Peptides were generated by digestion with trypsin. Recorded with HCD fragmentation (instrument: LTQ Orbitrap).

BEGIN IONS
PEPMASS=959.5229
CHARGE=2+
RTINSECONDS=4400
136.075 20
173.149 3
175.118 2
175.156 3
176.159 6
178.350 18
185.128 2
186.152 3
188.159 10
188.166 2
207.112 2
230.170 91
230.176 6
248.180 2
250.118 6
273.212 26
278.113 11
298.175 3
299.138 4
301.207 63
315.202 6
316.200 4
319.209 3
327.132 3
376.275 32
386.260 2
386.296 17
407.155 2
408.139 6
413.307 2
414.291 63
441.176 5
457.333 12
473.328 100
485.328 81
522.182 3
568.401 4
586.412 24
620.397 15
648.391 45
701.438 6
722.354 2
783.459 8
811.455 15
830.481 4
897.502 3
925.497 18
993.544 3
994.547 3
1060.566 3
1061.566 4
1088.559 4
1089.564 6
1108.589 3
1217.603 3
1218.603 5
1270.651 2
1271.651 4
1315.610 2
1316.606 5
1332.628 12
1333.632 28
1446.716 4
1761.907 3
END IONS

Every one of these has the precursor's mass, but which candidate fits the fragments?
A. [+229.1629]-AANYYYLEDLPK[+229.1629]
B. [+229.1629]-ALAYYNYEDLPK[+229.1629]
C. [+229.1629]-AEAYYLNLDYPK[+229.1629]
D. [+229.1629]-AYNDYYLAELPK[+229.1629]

Option B. Matching the b and y ions to the spectrum gives 9 for A, 16 for B, 3 for C and 5 for D.

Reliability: 99%
Fragment ions:
| m/z | ion |
|---|---|
| 136.075 | imm Y |
| 185.128 | internal LA |
| 230.170 | intact tag |
| 250.118 | internal YN-CO |
| 273.212 | a1+ |
| 278.113 | internal YN |
| 299.138 | internal YY-CO |
| 301.207 | b1+ |
| 327.132 | internal YY |
| 376.275 | y1+ |
| 386.296 | a2+ |
| 407.155 | internal NYE |
| 408.139 | internal YED |
| 414.291 | b2+ |
| 441.176 | internal YYN |
| 457.333 | a3+ |
| 473.328 | y2+ |
| 485.328 | b3+ |
| 522.182 | internal NYED |
| 568.401 | y3-H2O+ |
| 586.412 | y3+ |
| 620.397 | a4+ |
| 648.391 | b4+ |
| 701.438 | y4+ |
| 783.459 | a5+ |
| 811.455 | b5+ |
| 830.481 | y5+ |
| 897.502 | a6+ |
| 925.497 | b6+ |
| 993.544 | y6+ |
| 994.547 | y6+ isotope |
| 1060.566 | a7+ |
| 1088.559 | b7+ |
| 1217.603 | b8+ |
| 1270.651 | y8+ |
| 1315.610 | b9-NH3+ |
| 1332.628 | b9+ |